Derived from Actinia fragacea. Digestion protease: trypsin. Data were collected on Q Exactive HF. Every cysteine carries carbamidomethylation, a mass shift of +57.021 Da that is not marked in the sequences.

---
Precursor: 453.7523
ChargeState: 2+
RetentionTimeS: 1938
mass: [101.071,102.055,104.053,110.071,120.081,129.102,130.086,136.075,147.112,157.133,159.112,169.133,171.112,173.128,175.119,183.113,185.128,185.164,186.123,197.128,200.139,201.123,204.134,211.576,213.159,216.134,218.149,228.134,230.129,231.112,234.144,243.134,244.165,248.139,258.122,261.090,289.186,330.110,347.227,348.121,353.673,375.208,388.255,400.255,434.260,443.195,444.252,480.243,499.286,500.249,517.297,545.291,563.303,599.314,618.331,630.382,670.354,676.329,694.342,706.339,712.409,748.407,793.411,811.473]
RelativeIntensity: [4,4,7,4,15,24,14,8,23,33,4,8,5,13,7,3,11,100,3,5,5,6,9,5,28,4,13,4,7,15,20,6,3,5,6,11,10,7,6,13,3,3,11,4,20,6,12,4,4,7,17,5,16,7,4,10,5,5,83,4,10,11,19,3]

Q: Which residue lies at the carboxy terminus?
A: Residue: lysine (K).

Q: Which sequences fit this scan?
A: {"LVMESLSK": "high, 99%"}

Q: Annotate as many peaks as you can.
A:
102.055 E immonium
104.053 M immonium
129.102 y1-18
130.086 y1-17
147.112 y1
173.128 int. SL-28
183.113 int. SL-18
185.164 a2
201.123 int. SL
213.159 b2
216.134 y2-18
234.144 y2
261.090 int. ME
330.110 int. MES-18
347.227 y3
348.121 int. MES
434.260 y4
545.291 y5-18
563.303 y5
676.329 y6-18
694.342 y6
793.411 y7

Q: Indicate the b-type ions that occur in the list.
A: b2.

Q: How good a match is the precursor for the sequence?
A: That is an error of +0.9 ppm, since the calculated m/z is 453.7519.

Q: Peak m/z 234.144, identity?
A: Assignment for m/z 234.144: y2, i.e. the last 2 residues (SK), charge 1+.